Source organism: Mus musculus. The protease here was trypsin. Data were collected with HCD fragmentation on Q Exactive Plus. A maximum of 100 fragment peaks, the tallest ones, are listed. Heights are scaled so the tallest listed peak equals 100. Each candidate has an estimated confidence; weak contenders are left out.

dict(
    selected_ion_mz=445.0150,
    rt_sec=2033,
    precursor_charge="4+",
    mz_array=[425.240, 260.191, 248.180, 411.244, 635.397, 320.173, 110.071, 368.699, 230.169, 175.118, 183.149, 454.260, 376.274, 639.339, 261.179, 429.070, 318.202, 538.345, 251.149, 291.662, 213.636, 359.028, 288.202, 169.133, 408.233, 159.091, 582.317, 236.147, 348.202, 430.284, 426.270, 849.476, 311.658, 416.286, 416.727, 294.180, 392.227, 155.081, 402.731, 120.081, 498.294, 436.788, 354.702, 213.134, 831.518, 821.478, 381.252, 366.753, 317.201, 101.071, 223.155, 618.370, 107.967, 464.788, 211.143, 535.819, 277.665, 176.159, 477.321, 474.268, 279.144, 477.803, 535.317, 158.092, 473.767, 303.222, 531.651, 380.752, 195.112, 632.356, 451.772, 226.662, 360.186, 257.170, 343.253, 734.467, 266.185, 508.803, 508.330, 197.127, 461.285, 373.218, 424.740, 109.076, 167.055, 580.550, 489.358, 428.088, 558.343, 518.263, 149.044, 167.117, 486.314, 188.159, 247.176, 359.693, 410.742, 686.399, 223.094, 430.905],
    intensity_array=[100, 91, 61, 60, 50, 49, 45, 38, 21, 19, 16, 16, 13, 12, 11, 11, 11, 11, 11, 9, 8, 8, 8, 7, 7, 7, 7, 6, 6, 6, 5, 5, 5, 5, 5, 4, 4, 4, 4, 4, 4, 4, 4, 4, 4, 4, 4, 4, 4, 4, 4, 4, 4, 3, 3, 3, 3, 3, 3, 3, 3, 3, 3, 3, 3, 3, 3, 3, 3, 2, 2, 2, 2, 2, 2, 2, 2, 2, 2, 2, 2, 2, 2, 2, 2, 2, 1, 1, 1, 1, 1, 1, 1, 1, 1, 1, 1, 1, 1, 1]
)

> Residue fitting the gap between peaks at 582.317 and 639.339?
The spacing comes out at 57.022. That corresponds to glycine (G), residue mass 57.021.

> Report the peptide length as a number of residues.
It has 14 residues.

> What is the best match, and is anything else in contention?
(tmt)-SHQGPLPPVPLHLR - confident, 99%

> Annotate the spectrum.
b6++: 425.240
y5: 635.397
b4++: 320.173
imm H: 110.071
b5++: 368.699
whole tag: 230.169
y1: 175.118
internal PL-CO: 183.149
b2: 454.260
b4: 639.339
y5++: 318.202
y4: 538.345
internal LH: 251.149
b3++: 291.662
y2: 288.202
internal PV-CO: 169.133
y3-NH3: 408.233
b3: 582.317
internal PLH: 348.202
b6: 849.476
b4-NH3++: 311.658
b6-NH3++: 416.727
internal PPV: 294.180
internal GP: 155.081
y3++: 213.134
y7: 831.518
a6: 821.478
b1: 317.201
imm Q: 101.071
internal LH-CO: 223.155
y5-NH3: 618.370
y8++: 464.788
internal PL: 211.143
b7++ M+1: 474.268
y1-NH3: 158.092
b7++: 473.767
internal PP: 195.112
b5-NH3++: 360.186
y6: 734.467
internal PV: 197.127
internal PLHL: 461.285
internal PP-CO: 167.117
b5-H2O++: 359.693

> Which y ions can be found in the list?
y1, y2, y3, y4, y5, y6, y7 and y8.

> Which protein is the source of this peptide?
ATPase WRNIP1 (Wrnip1, Q91XU0), residues 601 to 614.